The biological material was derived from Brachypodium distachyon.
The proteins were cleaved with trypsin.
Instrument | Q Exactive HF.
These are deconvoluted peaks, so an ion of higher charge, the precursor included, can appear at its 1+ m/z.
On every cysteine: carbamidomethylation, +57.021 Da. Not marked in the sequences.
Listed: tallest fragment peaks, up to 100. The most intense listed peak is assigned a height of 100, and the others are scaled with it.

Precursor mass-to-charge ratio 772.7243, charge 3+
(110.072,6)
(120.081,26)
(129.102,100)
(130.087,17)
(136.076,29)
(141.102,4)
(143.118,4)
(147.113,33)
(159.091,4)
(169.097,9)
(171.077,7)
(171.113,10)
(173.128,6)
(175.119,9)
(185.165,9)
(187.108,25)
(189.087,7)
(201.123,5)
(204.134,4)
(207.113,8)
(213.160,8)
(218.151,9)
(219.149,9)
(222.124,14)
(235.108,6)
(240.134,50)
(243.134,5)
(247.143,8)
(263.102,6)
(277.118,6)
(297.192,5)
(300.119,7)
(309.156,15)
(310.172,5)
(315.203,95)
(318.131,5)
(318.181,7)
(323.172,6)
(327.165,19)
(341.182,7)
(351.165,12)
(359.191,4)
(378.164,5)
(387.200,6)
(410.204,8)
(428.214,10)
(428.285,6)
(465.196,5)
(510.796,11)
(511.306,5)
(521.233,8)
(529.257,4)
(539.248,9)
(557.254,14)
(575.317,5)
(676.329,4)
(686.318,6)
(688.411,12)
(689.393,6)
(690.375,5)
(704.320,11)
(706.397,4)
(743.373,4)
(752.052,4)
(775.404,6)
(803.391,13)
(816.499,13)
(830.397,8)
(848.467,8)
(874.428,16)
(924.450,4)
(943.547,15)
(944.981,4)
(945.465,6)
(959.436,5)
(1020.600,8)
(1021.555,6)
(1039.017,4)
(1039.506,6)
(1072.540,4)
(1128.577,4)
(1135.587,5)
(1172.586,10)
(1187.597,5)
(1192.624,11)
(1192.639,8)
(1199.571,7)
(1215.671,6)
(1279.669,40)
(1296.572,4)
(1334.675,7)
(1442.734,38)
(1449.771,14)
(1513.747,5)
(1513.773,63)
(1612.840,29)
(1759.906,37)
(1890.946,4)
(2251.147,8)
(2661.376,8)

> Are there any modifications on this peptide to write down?
Yes. Modification list: cyclisation to pyroglutamate on the N-terminus and oxidation on M17.

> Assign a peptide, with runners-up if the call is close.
{"[Gln->pyro-Glu]-QKSTEFVAYSGDGFKLM[Oxidation]IPAK": 0.99}

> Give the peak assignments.
120.081 [imm F]; 129.102 [y1-H2O]; 130.087 [y1-NH3]; 136.076 [imm Y]; 141.102 [internal-PA-CO]; 143.118 [internal-VA-CO]; 147.113 [y1]; 169.097 [internal-PA]; 171.077 [internal-ST-H2O]; 171.113 [internal-VA]; 189.087 [internal-ST]; 201.123 [y2-NH3]; 207.113 [internal-AY-CO]; 218.151 [y2]; 219.149 [internal-FV-CO]; 222.124 [b2-H2O]; 235.108 [internal-AY]; 240.134 [b2]; 247.143 [internal-FV]; 277.118 [internal-EF]; 297.192 [y3-H2O]; 300.119 [internal-STE-H2O]; 309.156 [b3-H2O]; 315.203 [y3]; 318.131 [internal-STE]; 318.181 [internal-FVA]; 327.165 [b3]; 378.164 [internal-TEF]; 410.204 [b4-H2O]; 428.214 [b4]; 428.285 [y4]; 465.196 [internal-STEF]; 510.796 [y9++]; 529.257 [a5]; 539.248 [b5-H2O]; 557.254 [b5]; 575.317 [y5]; 676.329 [a6]; 686.318 [b6-H2O]; 688.411 [y6]; 704.320 [b6]; 803.391 [b7]; 816.499 [y7]; 874.428 [b8]; 944.981 [y17++]; 1020.600 [y9]; 1039.017 [y19++]; 1192.639 [y11]; 1215.671 [y12-CH4SO]; 1279.669 [y12]; 1296.572 [b12]; 1442.734 [y13]; 1449.771 [y14-CH4SO]; 1513.773 [y14]; 1612.840 [y15]; 1759.906 [y16]

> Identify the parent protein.
23 kDa subunit of oxygen evolving system of photosystem II (LOC100827919, I1H3Y8), residues 80 to 100.

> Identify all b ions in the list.
b2, b3, b4, b5, b6, b7, b8 and b12.

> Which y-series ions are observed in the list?
y1, y2, y3, y4, y5, y6, y7, y9, y11, y12, y13, y14, y15, y16, y17 and y19.

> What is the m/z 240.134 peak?
That peak, m/z 240.134, is b2: the first 2 residues (QK), charge 1+.